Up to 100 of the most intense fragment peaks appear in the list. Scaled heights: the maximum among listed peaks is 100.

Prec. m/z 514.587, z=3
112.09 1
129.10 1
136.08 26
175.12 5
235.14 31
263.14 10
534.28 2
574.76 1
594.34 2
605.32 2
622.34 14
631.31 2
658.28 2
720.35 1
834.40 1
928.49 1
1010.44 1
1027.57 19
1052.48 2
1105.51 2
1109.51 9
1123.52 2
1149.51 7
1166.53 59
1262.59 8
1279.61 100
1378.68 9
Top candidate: YVIGGSNNDAGYRR
Estimated probability: 99%
Next best: none found
Modified residues: none
Chemical formula: C65H100N22O22
Intensity explained: 90%
Cleavages seen: 7 of 13
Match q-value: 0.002
Species: Homo sapiens
Neutral mass: 1540.739 Da
Order not fixed by the main ion series: S6-D9, A10-R13
Annotated peaks: imm(R-NH3) at 112.09; imm(Y) at 136.08; y(1) at 175.12; a(2) at 235.14; b(2) at 263.14; y(4)-NH3 at 534.28; y(11)-H2O²⁺ at 574.76; y(5)-NH3 at 605.32; y(5) at 622.34; y(12)-H2O²⁺ at 631.31; y(6)-NH3 at 720.35; y(9) at 1052.48; y(10) at 1109.51; y(11)-NH3 at 1149.51; y(11) at 1166.53; y(12)-NH3 at 1262.59; y(12) at 1279.61; y(13) at 1378.68

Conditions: Sample: Homo sapiens. Sample conditions: extract: MHC class I immunoprecipitated peptides. The peptides went into the measurement without being digested by a protease. The instrument in this experiment was orbitrap.